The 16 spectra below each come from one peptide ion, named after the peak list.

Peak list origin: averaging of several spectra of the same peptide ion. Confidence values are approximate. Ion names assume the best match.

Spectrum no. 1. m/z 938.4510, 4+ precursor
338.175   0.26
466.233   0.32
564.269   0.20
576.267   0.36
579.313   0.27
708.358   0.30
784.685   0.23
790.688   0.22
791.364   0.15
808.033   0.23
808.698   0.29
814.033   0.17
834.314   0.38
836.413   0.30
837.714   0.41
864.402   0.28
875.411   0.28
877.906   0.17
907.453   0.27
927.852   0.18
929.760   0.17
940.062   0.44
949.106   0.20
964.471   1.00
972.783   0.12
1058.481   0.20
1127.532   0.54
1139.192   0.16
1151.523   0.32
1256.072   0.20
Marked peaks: 338.175 is y_2, 466.233 is y_3, 564.269 is y_9++, 579.313 is y_4, 708.358 is y_5, 791.364 is y_14-NH3++, 814.033 is b_22+++, 836.413 is y_6, 837.714 is b_23+++, 875.411 is b_24+++, 877.906 is b_15++, 907.453 is y_7, 929.760 is b_25+++, 964.471 is y_8, 1127.532 is y_9, 1256.072 is b_23++
Hits:
1. DPPVHTFPHHEFAEIPDVSDTAALYGAQELQYR | 90%

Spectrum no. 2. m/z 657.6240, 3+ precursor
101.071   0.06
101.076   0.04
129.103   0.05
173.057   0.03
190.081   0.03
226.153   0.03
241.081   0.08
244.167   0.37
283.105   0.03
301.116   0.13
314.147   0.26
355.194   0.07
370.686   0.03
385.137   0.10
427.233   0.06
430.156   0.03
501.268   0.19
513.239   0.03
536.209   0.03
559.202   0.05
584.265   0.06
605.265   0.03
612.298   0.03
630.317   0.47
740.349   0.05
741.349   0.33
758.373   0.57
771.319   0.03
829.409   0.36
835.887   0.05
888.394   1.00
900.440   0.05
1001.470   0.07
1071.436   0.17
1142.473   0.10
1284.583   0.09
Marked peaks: 101.071 is imm(Q), 129.103 is y_1-H2O, 173.057 is b_2, 226.153 is y_2-H2O, 244.167 is y_2, 283.105 is b_3-H2O, 301.116 is b_3, 355.194 is y_3-NH3, 370.686 is y_6-H2O++, 385.137 is internal PDGD, 430.156 is b_4, 501.268 is y_4, 536.209 is b_10++, 559.202 is b_5, 612.298 is y_5-H2O, 630.317 is y_5, 740.349 is y_6-H2O, 741.349 is y_6-NH3, 758.373 is y_6, 829.409 is y_7, 835.887 is y_15++, 900.440 is y_8, 1071.436 is b_10, 1142.473 is b_11, 1284.583 is y_12
Hits:
1. DGQEEKPDGDAAQEEQPK | 99%

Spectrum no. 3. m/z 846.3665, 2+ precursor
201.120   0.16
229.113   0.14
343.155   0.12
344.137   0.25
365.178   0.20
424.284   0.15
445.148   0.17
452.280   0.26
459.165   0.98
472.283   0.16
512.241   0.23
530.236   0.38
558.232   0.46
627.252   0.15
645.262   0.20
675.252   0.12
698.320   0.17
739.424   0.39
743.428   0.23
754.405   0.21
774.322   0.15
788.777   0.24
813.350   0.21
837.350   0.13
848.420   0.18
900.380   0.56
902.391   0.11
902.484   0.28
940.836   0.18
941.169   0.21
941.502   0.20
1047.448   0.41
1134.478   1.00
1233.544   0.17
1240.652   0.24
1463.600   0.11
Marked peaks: 201.120 is a_2, 229.113 is b_2, 344.137 is b_3, 365.178 is y_3, 459.165 is b_4, 512.241 is y_4, 530.236 is a_5, 558.232 is b_5, 627.252 is b_6-H2O, 645.262 is b_6, 698.320 is y_5, 774.322 is b_7-H2O, 813.350 is y_6, 837.350 is precursor-H2O++, 900.380 is y_7, 1047.448 is y_8, 1134.478 is y_9, 1233.544 is y_10, 1463.600 is y_12
Hits:
1. DLDDVSFSDWFMSK | 99%

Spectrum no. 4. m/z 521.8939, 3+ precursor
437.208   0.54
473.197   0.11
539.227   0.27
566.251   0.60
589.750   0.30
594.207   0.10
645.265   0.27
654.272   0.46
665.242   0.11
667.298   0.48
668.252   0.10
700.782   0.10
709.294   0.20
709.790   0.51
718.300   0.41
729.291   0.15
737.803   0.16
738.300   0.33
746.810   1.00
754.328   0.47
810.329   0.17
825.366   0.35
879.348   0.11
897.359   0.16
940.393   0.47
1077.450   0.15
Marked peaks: 437.208 is y_3, 539.227 is y_9++, 566.251 is y_4, 589.750 is y_10++, 645.265 is y_11-H2O++, 654.272 is y_11++, 667.298 is y_5, 709.294 is y_12-H2O++, 709.790 is y_12-NH3++, 718.300 is y_12++, 737.803 is y_13-H2O++, 738.300 is y_13-NH3++, 746.810 is y_13++, 754.328 is y_6, 810.329 is b_8, 825.366 is y_7, 879.348 is b_9-H2O, 897.359 is b_9, 940.393 is y_8, 1077.450 is y_9
Hits:
1. AGQETHDASTEFDR | 99%

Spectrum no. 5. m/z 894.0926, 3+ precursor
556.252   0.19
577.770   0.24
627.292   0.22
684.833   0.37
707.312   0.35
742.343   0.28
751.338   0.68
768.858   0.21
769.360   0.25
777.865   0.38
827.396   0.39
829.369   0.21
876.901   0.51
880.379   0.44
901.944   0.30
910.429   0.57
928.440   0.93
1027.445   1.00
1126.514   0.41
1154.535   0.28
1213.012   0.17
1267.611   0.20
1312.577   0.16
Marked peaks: 556.252 is internal PEITN(+0.98), 577.770 is b_10++, 627.292 is internal PEITN(+0.98)A, 684.833 is b_12++, 707.312 is y_13++, 742.343 is b_6, 751.338 is y_7, 768.858 is b_14-H2O++, 769.360 is b_14-H2O++ 13C, 777.865 is b_14++, 827.396 is b_15++, 829.369 is b_7, 876.901 is y_16++, 880.379 is y_8, 910.429 is b_8-H2O, 928.440 is b_8, 1027.445 is y_9, 1126.514 is y_10, 1154.535 is b_10, 1267.611 is b_11, 1312.577 is y_12
Hits:
1. AYHEQLSVPEITN(+0.98)AVFEPSSMMAK | 90%

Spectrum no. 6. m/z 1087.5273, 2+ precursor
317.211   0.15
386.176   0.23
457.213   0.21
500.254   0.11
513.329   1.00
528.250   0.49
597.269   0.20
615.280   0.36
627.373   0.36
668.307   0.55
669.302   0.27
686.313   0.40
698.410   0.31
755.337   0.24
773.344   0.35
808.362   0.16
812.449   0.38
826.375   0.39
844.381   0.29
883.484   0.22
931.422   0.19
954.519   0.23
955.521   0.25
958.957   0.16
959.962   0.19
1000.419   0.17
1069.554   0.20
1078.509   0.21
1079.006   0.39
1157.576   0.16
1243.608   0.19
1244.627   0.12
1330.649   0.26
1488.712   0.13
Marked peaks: 317.211 is y_3, 386.176 is b_3, 457.213 is b_4, 500.254 is a_5, 513.329 is y_5, 528.250 is b_5, 597.269 is b_6-H2O, 615.280 is b_6, 627.373 is y_6, 668.307 is b_7-H2O, 669.302 is b_7-H2O 13C, 686.313 is b_7, 698.410 is y_7, 755.337 is b_8-H2O, 773.344 is b_8, 812.449 is y_8, 826.375 is b_9-H2O, 844.381 is b_9, 883.484 is y_9, 931.422 is b_10, 954.519 is y_10, 955.521 is y_10 13C, 958.957 is y_21++, 1000.419 is b_11-H2O, 1069.554 is y_11, 1078.509 is precursor-H2O++, 1079.006 is precursor-NH3++, 1243.608 is y_13, 1244.627 is y_13 13C, 1330.649 is y_14, 1488.712 is y_16
Hits:
1. AWQAASASASSSDAANANPVVAK | 99%

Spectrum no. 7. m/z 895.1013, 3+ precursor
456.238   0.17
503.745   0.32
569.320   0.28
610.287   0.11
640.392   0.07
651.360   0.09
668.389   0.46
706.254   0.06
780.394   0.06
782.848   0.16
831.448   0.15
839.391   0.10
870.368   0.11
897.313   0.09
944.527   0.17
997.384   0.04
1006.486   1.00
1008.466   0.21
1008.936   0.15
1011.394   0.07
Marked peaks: 456.238 is b_4, 503.745 is y_8++, 569.320 is b_5, 610.287 is y_4, 640.392 is a_6, 651.360 is b_6-NH3, 668.389 is b_6, 780.394 is y_6, 831.448 is b_7, 870.368 is y_14++, 944.527 is b_8, 1006.486 is y_8
Hits:
1. DILNLVYIC(+57.02)EC(+57.02)NGLPEVANYWK | 90%

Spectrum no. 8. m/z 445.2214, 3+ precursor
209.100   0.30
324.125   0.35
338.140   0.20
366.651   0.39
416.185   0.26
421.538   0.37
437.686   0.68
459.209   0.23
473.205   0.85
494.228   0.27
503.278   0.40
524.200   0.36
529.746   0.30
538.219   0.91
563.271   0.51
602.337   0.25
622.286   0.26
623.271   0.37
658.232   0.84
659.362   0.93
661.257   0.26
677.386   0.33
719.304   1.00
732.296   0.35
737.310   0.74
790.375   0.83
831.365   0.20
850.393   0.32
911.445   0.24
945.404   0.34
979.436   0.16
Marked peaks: 209.100 is b_2, 324.125 is b_3, 338.140 is b_6++, 366.651 is b_7++, 416.185 is b_8++, 421.538 is y_11+++, 473.205 is b_9++, 503.278 is y_4, 529.746 is b_10++, 538.219 is b_5, 563.271 is y_10++, 602.337 is y_5, 659.362 is y_6, 732.296 is b_7, 831.365 is b_8, 911.445 is y_8, 945.404 is b_9
Hits:
1. AHDVDHGVNLEK | 99%

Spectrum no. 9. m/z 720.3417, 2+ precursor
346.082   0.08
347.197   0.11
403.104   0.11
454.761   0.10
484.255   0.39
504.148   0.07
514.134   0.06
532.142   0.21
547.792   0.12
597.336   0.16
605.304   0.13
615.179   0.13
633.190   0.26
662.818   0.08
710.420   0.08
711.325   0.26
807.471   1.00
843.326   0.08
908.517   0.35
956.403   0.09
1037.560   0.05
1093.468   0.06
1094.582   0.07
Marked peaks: 346.082 is b_3, 347.197 is y_3, 403.104 is b_4, 454.761 is y_8++, 484.255 is y_4, 504.148 is a_5, 514.134 is b_5-H2O, 532.142 is b_5, 547.792 is y_10++, 597.336 is y_5, 605.304 is y_11++, 615.179 is b_6-H2O, 633.190 is b_6, 662.818 is y_12++, 710.420 is y_6, 711.325 is precursor-H2O++, 807.471 is y_7, 843.326 is b_8, 908.517 is y_8, 956.403 is b_9, 1037.560 is y_9, 1093.468 is b_10, 1094.582 is y_10
Hits:
1. DDDGETPLIHATR | 99%

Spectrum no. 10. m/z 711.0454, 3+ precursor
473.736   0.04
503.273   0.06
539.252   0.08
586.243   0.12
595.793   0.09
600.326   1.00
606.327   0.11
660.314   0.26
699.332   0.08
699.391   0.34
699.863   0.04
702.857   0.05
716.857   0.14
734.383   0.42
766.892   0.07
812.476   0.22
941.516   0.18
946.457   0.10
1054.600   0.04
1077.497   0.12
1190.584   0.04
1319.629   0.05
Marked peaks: 473.736 is b_9++, 503.273 is y_5, 539.252 is b_10++, 586.243 is internal PDMLE, 595.793 is b_11++, 600.326 is y_6, 606.327 is b_6, 660.314 is b_12++, 699.332 is internal PDMLEL, 699.391 is y_7, 716.857 is b_13++, 734.383 is b_7, 812.476 is y_8, 941.516 is y_9, 946.457 is b_9, 1054.600 is y_10, 1077.497 is b_10, 1190.584 is b_11, 1319.629 is b_12
Hits:
1. AHVVQAQPDMLELVPPATSK | 90%

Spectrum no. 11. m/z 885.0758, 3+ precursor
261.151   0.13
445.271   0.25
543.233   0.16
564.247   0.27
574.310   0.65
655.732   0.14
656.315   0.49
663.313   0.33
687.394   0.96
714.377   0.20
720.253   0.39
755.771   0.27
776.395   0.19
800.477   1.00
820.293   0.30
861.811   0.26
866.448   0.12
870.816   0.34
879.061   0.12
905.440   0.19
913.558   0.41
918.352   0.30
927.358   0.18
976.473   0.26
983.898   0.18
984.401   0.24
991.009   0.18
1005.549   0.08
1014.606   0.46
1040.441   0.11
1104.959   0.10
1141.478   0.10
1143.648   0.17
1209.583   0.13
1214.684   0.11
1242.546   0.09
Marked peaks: 261.151 is y_2, 445.271 is y_4, 574.310 is y_5, 655.732 is b_11++, 687.394 is y_6, 720.253 is b_12++, 755.771 is b_13++, 800.477 is y_7, 820.293 is b_14++, 861.811 is b_15-H2O++, 870.816 is b_15++, 879.061 is precursor-H2O+++, 913.558 is y_8, 918.352 is b_16-H2O++, 927.358 is b_16++, 983.898 is b_17++, 984.401 is b_17++ 13C, 1014.606 is y_9, 1040.441 is b_18++, 1104.959 is b_19++, 1143.648 is y_10, 1214.684 is y_11
Hits:
1. AVC(+57.02)C(+57.02)MHMGSFEEAETLLLEALNK | 90%

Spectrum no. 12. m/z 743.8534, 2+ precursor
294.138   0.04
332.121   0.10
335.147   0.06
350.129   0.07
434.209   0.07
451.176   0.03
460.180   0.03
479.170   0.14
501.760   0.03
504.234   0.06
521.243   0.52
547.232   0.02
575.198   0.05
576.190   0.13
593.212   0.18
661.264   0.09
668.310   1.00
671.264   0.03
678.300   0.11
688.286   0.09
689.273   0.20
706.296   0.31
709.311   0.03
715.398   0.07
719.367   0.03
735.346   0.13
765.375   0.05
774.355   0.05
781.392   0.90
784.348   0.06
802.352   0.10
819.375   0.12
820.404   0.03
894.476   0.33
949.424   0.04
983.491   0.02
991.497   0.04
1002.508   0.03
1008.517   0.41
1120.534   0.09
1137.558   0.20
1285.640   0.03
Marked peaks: 332.121 is b_3-H2O, 335.147 is y_2, 350.129 is b_3, 434.209 is y_3, 451.176 is a_4, 479.170 is b_4, 504.234 is internal FENL, 521.243 is y_4, 575.198 is b_5-H2O, 576.190 is b_5-NH3, 593.212 is b_5, 668.310 is y_5, 678.300 is a_6, 688.286 is b_6-H2O, 689.273 is b_6-NH3, 706.296 is b_6, 781.392 is y_6, 802.352 is b_7-NH3, 819.375 is b_7, 894.476 is y_7, 949.424 is b_8-NH3, 991.497 is y_8-NH3, 1008.517 is y_8, 1120.534 is y_9-NH3, 1137.558 is y_9
Hits:
1. DSFENLLFSVC(+57.02)R | 99%

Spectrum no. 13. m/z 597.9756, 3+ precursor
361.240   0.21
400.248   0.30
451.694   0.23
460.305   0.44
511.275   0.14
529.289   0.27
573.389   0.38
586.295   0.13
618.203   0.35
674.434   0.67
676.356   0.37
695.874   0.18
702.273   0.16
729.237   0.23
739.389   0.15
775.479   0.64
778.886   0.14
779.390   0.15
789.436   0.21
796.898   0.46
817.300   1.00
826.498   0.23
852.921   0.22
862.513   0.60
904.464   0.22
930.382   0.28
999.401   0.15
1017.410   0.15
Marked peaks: 361.240 is y_3, 460.305 is y_4, 573.389 is y_5, 674.434 is y_6, 695.874 is y_12++, 702.273 is b_6, 739.389 is y_13++, 775.479 is y_7, 796.898 is y_14++, 817.300 is b_7, 862.513 is y_8, 930.382 is b_8, 999.401 is b_9-H2O, 1017.410 is b_9
Hits:
1. AQDSHYDISTTIVTLK | 99%

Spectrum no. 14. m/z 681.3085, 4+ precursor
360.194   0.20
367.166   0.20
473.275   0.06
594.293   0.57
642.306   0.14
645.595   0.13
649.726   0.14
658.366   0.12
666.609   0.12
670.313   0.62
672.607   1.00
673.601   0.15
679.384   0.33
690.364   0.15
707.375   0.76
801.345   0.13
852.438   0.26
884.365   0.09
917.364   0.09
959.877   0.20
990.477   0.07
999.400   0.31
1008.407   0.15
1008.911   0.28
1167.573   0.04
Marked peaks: 360.194 is y_4, 367.166 is b_4, 473.275 is y_5, 594.293 is b_7, 658.366 is y_7, 670.313 is y_14++, 672.607 is y_20+++, 679.384 is a_8, 707.375 is b_8, 801.345 is y_16++, 852.438 is y_9, 959.877 is y_19++, 999.400 is y_20-H2O++, 1008.407 is y_20++, 1008.911 is y_20++ 13C, 1167.573 is y_12
Hits:
1. AHGTAVGLPSDDDM(+15.99)GN(+0.98)SEVGHNALGAGR | 90%

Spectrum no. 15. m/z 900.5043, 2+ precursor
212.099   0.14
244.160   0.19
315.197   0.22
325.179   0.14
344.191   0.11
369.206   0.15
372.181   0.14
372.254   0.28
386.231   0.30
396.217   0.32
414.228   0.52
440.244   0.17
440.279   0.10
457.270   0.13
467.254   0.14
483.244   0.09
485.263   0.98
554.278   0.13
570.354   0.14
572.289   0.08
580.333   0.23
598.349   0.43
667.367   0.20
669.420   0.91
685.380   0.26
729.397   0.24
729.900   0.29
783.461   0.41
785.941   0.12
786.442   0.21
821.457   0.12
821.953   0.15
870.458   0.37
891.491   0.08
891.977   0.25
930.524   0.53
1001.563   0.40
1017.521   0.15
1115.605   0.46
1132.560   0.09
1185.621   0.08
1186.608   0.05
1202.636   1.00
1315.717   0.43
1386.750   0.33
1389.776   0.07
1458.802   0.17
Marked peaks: 212.099 is b_3-H2O, 244.160 is y_2, 325.179 is b_4-H2O, 372.254 is y_3, 386.231 is a_5, 396.217 is b_5-H2O, 414.228 is b_5, 457.270 is a_6, 467.254 is b_6-H2O, 485.263 is b_6, 570.354 is a_7, 580.333 is b_7-H2O, 598.349 is b_7, 667.367 is b_8-H2O, 669.420 is y_6, 685.380 is b_8, 729.397 is y_14++, 729.900 is y_14++ 13C, 783.461 is y_7, 785.941 is y_15++, 786.442 is y_15++ 13C, 821.457 is y_16++, 821.953 is y_16++ 13C, 870.458 is b_10, 891.491 is precursor-H2O++, 891.977 is precursor-NH3++, 930.524 is y_8, 1001.563 is y_9, 1017.521 is b_11, 1115.605 is y_10, 1185.621 is y_11-NH3, 1186.608 is y_11-NH3 13C, 1202.636 is y_11, 1315.717 is y_12, 1386.750 is y_13
Hits:
1. ASALAALSNAFNPSLKPK | 99%

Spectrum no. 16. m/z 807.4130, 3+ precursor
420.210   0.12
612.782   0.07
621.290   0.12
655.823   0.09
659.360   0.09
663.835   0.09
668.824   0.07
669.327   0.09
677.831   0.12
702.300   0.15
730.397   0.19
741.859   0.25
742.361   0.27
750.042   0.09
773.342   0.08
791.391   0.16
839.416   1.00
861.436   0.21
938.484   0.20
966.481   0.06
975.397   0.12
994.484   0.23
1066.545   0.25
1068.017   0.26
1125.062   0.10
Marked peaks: 420.210 is y_7++, 612.782 is b_12-NH3++, 621.290 is b_12++, 668.824 is b_13-H2O++, 669.327 is b_13-H2O++ 13C, 677.831 is b_13++, 741.859 is b_14++, 742.361 is y_6, 750.042 is y_20+++, 773.342 is b_8-NH3, 791.391 is b_15++, 839.416 is y_7, 938.484 is y_8, 994.484 is y_18++, 1066.545 is y_9, 1068.017 is y_19++
Hits:
1. ATLFGNADHLNSIQVPFDYAVK | 90%

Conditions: The sample originates from Zea mays. Precursors were fragmented using CID.